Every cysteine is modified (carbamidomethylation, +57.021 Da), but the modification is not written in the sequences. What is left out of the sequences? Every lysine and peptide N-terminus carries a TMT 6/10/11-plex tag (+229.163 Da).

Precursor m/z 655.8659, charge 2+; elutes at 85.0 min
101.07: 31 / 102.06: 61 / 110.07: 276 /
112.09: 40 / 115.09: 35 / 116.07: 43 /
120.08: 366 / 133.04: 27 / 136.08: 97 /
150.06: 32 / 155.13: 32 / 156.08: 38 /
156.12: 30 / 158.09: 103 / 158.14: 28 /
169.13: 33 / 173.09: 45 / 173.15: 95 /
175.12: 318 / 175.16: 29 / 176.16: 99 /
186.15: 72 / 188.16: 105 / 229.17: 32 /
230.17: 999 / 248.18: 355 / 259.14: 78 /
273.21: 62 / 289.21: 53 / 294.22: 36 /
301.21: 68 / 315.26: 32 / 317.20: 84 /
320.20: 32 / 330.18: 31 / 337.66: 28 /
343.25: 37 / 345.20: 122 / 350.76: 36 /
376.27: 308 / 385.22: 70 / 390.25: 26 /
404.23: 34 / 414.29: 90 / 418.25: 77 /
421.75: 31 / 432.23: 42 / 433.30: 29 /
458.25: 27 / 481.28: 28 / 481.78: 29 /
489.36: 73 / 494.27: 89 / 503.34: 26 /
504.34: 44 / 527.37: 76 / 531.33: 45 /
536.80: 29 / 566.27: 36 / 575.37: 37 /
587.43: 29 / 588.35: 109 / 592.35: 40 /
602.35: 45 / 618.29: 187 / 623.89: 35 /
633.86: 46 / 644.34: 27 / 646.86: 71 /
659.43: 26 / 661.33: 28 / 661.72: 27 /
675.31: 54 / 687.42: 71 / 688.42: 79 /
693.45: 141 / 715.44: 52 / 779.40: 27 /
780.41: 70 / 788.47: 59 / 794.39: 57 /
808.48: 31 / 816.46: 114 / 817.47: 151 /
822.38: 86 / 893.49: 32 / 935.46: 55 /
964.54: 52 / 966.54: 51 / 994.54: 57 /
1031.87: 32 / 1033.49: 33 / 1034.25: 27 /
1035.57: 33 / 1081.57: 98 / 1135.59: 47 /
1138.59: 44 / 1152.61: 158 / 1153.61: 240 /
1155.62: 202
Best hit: DSADGFLK (0.90)
Calculated mass: 1309.7284 Da
Bond coverage: 7 of 7
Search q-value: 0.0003
Protein: Serotransferrin (TF, Q29443)
Protein positions: 320-327
Organism: Bos taurus
Precursor neutral mass: 1309.717 Da
Fragment assignments: y1 = 376.27; y2 = 489.36; y4 = 693.45; y5 = 808.48; y7 = 966.54; b1 = 345.20; b2 = 432.23; b4 = 618.29; b5 = 675.31; b6 = 822.38; b7 = 935.46; a1 = 317.20; a2 = 404.23; a6 = 794.39; precursor-18^2+ = 646.86; immonium F = 120.08; whole tag = 230.17

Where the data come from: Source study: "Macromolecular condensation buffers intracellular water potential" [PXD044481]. Species: Mus musculus. Primary mouse lung fibroblasts were adapted for two weeks to different temperatures and medium osmolarities to study proteome and phosphoproteome adaptation to changes in water potential. Ten samples (five conditions in duplicate) were TMT-labelled, pooled and fractionated. Recorded for this sample: material: primary lung fibroblasts; tmt channels: control, hypoosmotic, hyperosmotic, low temperature, high temperature (duplicates) mixed in one run. The peptides result from digestion with trypsin. These are HCD spectra acquired on Q Exactive.